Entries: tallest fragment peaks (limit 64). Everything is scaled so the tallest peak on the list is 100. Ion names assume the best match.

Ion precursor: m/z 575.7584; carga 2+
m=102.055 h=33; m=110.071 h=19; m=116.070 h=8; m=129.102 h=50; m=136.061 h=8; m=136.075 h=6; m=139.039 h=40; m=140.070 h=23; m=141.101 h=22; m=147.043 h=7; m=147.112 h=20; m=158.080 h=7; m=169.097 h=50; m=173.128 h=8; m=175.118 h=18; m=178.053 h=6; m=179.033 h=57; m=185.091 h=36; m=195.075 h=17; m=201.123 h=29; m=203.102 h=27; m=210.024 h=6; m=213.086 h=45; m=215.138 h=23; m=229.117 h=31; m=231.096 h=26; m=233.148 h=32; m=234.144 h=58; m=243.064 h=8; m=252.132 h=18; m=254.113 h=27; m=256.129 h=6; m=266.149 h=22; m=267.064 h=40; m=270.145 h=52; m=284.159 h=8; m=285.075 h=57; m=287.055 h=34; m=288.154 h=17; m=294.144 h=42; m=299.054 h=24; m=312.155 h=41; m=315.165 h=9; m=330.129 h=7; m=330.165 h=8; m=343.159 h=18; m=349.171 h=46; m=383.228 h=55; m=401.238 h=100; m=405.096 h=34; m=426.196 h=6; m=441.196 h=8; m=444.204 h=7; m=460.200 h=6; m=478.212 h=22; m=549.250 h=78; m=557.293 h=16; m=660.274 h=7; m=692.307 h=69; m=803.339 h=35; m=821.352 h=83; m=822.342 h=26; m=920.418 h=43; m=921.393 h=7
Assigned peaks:
- y1 +K, 147.112
- y2 +S, 234.144
- y3 +D, 349.171
- y4 +E, 478.212
- y5 +A, 549.250
- y6 +E[Methyl], 692.307
- y7 +E, 821.352
- y8 +V, 920.418
- b2 +ET, 231.096
- b3 +V, 330.165
- y1-H2O, 129.102
- y4-H2O, 460.200
- y7-H2O, 803.339
- b2-H2O, 213.086
- b3-H2O, 312.155
- b4-H2O, 441.196
- a1, 102.055
- a2, 203.102
Shortlist: {"ETVEE[Methyl]AEDSK": "strong, 90%"}
Mods: methylation on E5
Formula: C46H75N11O23
Calculated mass: 1149.5037 Da
Precursor error: -1.3 ppm
Explained intensity: 39%
Observed mass: 1149.502 Da

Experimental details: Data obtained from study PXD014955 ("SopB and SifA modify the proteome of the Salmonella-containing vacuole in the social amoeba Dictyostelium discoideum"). Species in the dataset: Dictyostelium discoideum and Salmonella enterica subsp. enterica serovar Typhimurium str. 14028S. The sample: fraction: gel slice 2. Enzyme: trypsin. Recorded with HCD fragmentation (instrument: Q Exactive).